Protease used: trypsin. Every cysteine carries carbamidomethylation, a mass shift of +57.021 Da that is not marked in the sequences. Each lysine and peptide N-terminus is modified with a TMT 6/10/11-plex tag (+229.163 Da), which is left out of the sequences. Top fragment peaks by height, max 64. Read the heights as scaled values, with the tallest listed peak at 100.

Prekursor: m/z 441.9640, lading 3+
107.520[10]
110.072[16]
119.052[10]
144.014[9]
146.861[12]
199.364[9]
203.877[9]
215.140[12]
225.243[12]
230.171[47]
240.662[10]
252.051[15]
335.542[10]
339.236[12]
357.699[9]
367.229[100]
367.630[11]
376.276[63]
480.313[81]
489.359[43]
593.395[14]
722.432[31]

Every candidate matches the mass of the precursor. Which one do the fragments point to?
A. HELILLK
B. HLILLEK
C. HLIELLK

Answer: C (HLIELLK).

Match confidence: near certain
Labelled peaks: 376.276: y1, 489.359: y2, 367.229: b1, 480.313: b2, 240.662: b2++, 593.395: b3, 722.432: b4, 339.236: a1, 110.072: imm. H, 230.171: tag ion